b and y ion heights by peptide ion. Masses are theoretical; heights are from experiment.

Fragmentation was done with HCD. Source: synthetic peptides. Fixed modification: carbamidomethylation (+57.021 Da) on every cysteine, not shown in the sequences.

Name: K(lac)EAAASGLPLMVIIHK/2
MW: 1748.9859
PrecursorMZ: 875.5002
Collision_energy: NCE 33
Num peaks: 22
147.11 13 y1
284.17 34 y2
330.17 67 b2
397.26 24 y3
401.20 100 b3
449.24 6 b9^2
472.24 25 b4
510.34 26 y4
543.28 11 b5
609.41 9 y5
687.33 5 b7
740.45 8 y6
800.41 7 b8
950.59 88 y8
1010.55 3 b10
1063.67 6 y9
1120.69 28 y10
1207.72 54 y11
1278.76 43 y12
1349.80 25 y13
1420.83 35 y14
1549.88 6 y15

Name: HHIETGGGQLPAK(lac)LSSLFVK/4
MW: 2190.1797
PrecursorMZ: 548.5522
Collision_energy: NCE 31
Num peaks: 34
147.11 100 y1
173.09 6 b4^3
197.13 21 y3^2
246.18 21 y2
259.13 7 b4^2
275.13 23 b2
297.19 5 y5^2
309.65 22 b5^2
338.16 6 b6^2
366.67 14 b7^2
388.21 27 b3
393.25 14 y3
395.19 21 b8^2
459.21 50 b9^2
497.30 17 y8^2
515.76 31 b10^2
517.25 25 b4
581.35 34 y10^2
593.37 15 y5
599.80 12 b12^2
600.32 4 b17^3
618.30 3 b5
675.32 11 b6
680.40 61 y6
699.86 16 b13^2
732.34 18 b7
789.36 20 b8
793.48 63 y7
917.42 50 b9
993.60 45 y8
1030.51 27 b10
1064.64 1 y9
1161.69 22 y10
1198.60 8 b12

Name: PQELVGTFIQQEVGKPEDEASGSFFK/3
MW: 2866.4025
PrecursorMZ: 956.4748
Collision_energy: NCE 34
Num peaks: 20
147.11 21 y1
221.13 6 y3^2
226.12 100 b2
294.18 20 y2
355.16 74 b3
441.25 11 y3
468.25 50 b4
528.28 9 y4
567.31 9 b5
585.30 10 y5
672.34 16 y6
725.38 6 b7
743.37 12 y7
872.41 14 y8
987.44 8 y9
1213.54 79 y11
1341.63 5 y12
1398.65 34 y13
1497.72 10 y14
1626.76 10 y15

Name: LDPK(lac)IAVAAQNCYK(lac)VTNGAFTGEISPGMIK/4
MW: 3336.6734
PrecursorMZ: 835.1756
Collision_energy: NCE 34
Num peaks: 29
147.11 15 y1
229.12 15 b2
260.20 16 y2
273.16 3 y5^2
355.71 4 b6^2
391.24 7 y3
405.24 7 b7^2
440.76 9 b8^2
448.26 6 y4
526.29 30 b4
545.31 100 y5
597.33 11 b11^2
632.34 77 y6
639.37 30 b5
710.41 45 b6
745.43 37 y7
809.48 49 b7
874.47 19 y8
880.51 25 b8
931.49 87 y9
951.55 15 b9
958.99 7 b16^2
1032.54 58 y10
1064.53 3 b29^3
1179.61 33 y11
1250.64 6 y12
1307.67 7 y13
1421.71 7 y14
1522.76 11 y15

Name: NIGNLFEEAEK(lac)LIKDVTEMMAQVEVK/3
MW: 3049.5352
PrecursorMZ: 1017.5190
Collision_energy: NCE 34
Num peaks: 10
147.11 20 y1
228.13 16 b2
285.16 8 b3
659.32 14 b11^2
788.39 62 b7
917.44 12 b8
1117.52 100 b10
1317.63 60 b11
1430.72 48 b12
1543.80 26 b13

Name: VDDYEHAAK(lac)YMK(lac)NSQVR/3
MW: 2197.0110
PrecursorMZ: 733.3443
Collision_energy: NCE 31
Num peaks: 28
175.12 39 y1
215.10 18 b2
274.19 21 y2
302.16 8 y5^2
330.13 29 b3
451.19 3 b8^2
489.28 39 y4
549.27 12 y8^2
551.25 3 b9^2
603.32 100 y5
622.24 3 b5
759.29 2 b6
803.44 84 y6
830.33 22 b7
853.42 4 y13^2
901.37 22 b8
934.48 45 y7
934.95 3 y14^2
992.47 10 y15^2
1049.98 7 y16^2
1097.54 17 y8
1101.48 31 b9
1264.55 14 b10
1297.66 8 y9
1368.69 5 y10
1395.59 4 b11
1439.73 5 y11
1576.79 3 y12

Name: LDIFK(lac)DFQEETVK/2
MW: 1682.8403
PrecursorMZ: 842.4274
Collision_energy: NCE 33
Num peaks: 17
147.11 26 y1
229.12 42 b2
246.18 9 y2
342.20 36 b3
347.23 21 y3
476.27 23 y4
489.27 6 b4
598.30 7 y9^2
605.31 22 y5
671.83 6 y10^2
733.37 20 y6
804.41 4 b6
880.44 40 y7
995.47 100 y8
1195.58 62 y9
1342.65 50 y10
1455.74 6 y11

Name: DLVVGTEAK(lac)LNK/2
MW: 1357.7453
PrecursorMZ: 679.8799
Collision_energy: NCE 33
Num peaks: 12
147.11 13 y1
229.12 12 b2
261.16 4 y2
427.26 7 b4
574.36 46 y4
585.32 20 b6
645.39 87 y5
714.37 11 b7
774.44 100 y6
785.40 11 b8
985.52 20 b9
1212.65 2 b11

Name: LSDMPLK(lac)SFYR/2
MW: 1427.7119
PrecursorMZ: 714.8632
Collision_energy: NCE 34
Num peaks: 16
175.12 22 y1
201.12 12 b2
316.15 43 b3
338.18 3 y2
485.25 4 y3
491.77 20 y7^2
544.24 1 b5
557.29 4 y8^2
572.28 17 y4
772.40 16 y5
885.48 15 y6
982.54 100 y7
1113.58 12 y8
1228.60 14 y9
1254.61 1 b10
1315.64 11 y10